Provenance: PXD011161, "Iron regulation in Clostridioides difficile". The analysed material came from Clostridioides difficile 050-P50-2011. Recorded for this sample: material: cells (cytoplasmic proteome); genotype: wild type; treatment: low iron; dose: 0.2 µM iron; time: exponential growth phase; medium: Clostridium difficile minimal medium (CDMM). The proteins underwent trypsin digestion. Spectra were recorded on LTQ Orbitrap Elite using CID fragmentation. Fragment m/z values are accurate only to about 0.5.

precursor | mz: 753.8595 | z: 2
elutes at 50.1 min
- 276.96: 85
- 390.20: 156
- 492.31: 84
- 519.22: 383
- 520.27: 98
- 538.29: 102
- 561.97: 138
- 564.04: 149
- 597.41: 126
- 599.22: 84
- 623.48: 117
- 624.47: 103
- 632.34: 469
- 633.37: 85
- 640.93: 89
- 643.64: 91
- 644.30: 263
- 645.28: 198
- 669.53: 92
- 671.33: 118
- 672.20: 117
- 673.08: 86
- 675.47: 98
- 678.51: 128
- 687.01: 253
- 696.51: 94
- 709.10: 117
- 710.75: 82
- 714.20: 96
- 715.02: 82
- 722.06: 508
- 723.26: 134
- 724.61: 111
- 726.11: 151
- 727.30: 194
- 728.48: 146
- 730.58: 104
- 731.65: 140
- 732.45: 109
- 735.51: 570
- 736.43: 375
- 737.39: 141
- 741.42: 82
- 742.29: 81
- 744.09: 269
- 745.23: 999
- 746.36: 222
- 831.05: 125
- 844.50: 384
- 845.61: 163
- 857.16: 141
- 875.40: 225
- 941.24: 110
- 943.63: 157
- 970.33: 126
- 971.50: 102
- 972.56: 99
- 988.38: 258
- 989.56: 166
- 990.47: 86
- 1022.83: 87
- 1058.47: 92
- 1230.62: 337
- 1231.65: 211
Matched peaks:
632.34 y5
844.50 y7
519.22 y4
1230.62 y11
988.38 b9
875.40 b8
1231.65 y11 M+1
989.56 b9 M+1
845.61 y7 M+1
943.63 y8
390.20 y3
564.04 b5
520.27 y4 M+1
1058.47 y9
633.37 y5 M+1
276.96 b2
Plausible peptides:
1) M[Oxidation]EN[Deamidated]GDVVLLENTR (98%)
Chemical formula: C61H103N17O25S | Error: +0.8 ppm | Matched intensity: 30% | Backbone bonds with an ion: 7 of 12 | Organism: Clostridioides difficile | Order not shown by the fragments: M1-E2, N3-G4, V7-L8, N11-R13